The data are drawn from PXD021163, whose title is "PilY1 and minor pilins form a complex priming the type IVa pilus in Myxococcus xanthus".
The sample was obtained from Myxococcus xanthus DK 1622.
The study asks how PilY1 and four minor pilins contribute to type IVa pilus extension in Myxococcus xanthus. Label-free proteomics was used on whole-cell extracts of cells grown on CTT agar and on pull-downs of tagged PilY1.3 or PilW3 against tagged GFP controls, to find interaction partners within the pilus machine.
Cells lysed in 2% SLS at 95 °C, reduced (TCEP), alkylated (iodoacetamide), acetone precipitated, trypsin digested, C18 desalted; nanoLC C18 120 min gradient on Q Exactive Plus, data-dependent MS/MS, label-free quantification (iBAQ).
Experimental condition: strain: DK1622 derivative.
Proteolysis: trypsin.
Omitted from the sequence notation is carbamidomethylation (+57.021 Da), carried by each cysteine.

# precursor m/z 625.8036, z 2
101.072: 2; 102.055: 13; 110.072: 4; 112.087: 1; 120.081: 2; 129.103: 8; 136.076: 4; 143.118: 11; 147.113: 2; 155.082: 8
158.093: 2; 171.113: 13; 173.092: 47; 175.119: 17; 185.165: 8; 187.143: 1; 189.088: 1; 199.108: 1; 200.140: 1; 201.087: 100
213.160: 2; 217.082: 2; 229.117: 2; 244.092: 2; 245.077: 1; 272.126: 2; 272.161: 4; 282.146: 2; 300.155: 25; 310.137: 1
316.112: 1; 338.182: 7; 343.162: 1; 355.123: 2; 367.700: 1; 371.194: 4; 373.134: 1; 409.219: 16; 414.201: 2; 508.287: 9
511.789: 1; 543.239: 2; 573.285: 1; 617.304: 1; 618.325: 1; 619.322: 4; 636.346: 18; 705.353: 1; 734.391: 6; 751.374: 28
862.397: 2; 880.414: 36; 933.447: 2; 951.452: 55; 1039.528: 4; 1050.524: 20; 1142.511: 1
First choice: AEVAEDQVAYR
P(correct): 0.99
Monoisotopic mass: 1249.5939 Da
Precursor mass error: -1.0 ppm
Intensity explained: 88%
Bonds covered: 9 of 10
Source protein: Non-ribosomal peptide synthase/polyketide synthase (MXAN_4299, Q1D4E9)
Precursor neutral mass: 1249.593 Da
Marked peaks: 175.119 is y1, 338.182 is y2, 409.219 is y3, 508.287 is y4, 636.346 is y5, 751.374 is y6, 880.414 is y7, 951.452 is y8, 1050.524 is y9, 201.087 is b2, 300.155 is b3, 371.194 is b4, 158.093 is y1-NH3, 619.322 is y5-NH3, 862.397 is y7-H2O, 933.447 is y8-H2O, 282.146 is b3-H2O, 173.092 is a2, 272.161 is a3, 143.118 is VA-CO internal, 171.113 is VA internal, 217.082 is ED-CO internal, 229.117 is EV internal, 244.092 is DQ internal, 245.077 is ED internal, 316.112 is AED internal, 343.162 is DQV internal, 355.123 is EDQ-H2O internal, 373.134 is EDQ internal, 414.201 is DQVA internal, 101.072 is immonium Q, 102.055 is immonium E, 112.087 is immonium R-NH3, 136.076 is immonium Y